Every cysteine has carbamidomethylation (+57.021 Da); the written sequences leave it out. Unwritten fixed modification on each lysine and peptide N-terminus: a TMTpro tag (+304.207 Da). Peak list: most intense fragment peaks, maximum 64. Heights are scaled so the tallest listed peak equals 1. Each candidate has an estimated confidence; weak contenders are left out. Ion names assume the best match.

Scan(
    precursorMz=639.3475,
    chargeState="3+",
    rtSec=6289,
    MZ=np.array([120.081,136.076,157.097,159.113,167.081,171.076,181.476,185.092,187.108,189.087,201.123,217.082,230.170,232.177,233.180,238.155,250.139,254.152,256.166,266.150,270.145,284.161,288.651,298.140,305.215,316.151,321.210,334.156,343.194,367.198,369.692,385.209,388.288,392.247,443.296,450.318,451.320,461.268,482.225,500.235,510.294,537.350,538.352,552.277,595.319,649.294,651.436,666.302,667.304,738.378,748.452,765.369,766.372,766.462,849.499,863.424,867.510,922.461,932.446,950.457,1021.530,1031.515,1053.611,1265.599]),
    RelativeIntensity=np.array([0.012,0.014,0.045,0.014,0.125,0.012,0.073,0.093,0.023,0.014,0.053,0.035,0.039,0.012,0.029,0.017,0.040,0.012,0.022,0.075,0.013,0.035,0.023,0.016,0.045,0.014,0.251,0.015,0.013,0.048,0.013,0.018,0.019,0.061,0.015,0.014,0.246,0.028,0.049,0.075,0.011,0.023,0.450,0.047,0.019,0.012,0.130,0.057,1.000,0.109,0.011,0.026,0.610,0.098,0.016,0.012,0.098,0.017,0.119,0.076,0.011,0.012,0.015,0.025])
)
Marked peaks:
451.320  y1
538.352  y2
651.436  y3
766.462  y4
867.510  y5
1053.611  y7
392.247  b1
552.277  b2
667.304  b3
766.372  b4
863.424  b5
950.457  b6
1265.599  b9
748.452  y4-H2O
849.499  y5-H2O
649.294  b3-H2O
932.446  b6-H2O
1031.515  b7-H2O
738.378  a4
922.461  a6
157.097  PS-CO internal
159.113  SV-CO internal
167.081  PS-H2O internal
185.092  PS internal
187.108  SV internal
189.087  TD-CO internal
201.123  VT internal
217.082  TD internal
266.150  VPS-H2O internal
284.161  VPS internal
298.140  VTD-H2O internal
316.151  VTD internal
385.209  PSVT internal
500.235  PSVTD internal
305.215  intact tag
First choice: SCDVPSVTDLSK
Reliability: 0.99
Could also be: none in contention
Formula: C69[13C]14H140N16[15N]4O28S
Calculated mass: 1915.0218 Da
From protein: SAM and SH3 domain-containing protein 1 (Sash1, P59808)
Position in protein: 790-801
Residues whose order the peaks leave open: none

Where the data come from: Species listed for the study: Homo sapiens and Mus musculus. The sample: run type: fraction series; material: hippocampus; tmt channels: wild type and Crbn knockout mice (4 each); fraction: 4. For digestion, trypsin was used. Run on Orbitrap Eclipse, fragmented with HCD.